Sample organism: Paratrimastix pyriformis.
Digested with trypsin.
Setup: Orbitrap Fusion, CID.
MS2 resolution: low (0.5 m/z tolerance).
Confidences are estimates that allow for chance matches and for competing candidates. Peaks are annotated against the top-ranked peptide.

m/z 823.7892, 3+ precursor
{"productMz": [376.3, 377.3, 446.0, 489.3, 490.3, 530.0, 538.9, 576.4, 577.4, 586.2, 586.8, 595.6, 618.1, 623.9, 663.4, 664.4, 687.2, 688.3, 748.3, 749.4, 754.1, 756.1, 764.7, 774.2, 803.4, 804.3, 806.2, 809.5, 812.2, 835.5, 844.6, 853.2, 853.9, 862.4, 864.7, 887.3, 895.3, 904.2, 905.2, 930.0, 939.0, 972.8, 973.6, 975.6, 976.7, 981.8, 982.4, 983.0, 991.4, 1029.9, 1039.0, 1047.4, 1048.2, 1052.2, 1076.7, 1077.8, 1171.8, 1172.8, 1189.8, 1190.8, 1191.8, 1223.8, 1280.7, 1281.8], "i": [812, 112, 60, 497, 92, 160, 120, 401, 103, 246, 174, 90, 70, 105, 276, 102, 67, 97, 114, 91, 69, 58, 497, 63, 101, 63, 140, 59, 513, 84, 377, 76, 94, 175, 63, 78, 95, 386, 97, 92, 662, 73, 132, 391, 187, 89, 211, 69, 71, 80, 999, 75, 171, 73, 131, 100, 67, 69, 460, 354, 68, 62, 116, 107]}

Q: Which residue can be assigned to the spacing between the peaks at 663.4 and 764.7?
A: Here the gap is 101.3, a match for threonine (T) with its residue mass of 101.0.

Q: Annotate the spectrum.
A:
mz,ion
376.3,y_1
489.3,y_2
576.4,y_3
663.4,y_4
764.7,y_5
835.5,y_6
1223.8,y_10
1280.7,y_11
748.3,y_13(2+)
586.2,b_4
862.4,b_6
975.6,b_7
1076.7,b_8
538.9,b_8(2+)
1189.8,b_9
595.6,b_9(2+)
623.9,b_10(2+)
853.9,b_15(2+)
904.2,b_16(2+)
1171.8,b_9-H2O
844.6,b_15-H2O(2+)
377.3,y_1 M+1
490.3,y_2 M+1
577.4,y_3 M+1
664.4,y_4 M+1
976.7,b_7 M+1
1077.8,b_8 M+1
1190.8,b_9 M+1
1281.8,y_11 M+1

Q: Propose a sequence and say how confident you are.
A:
- (tmt)-AGIDYLITIGGDDTATSSLK(tmt) (99%)

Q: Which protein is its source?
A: Pyrophosphate--fructose 6-phosphate 1-phosphotransferase (PAPYR_9092, A0ABQ8UDD2), residues 117 to 136.

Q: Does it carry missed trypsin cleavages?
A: None present.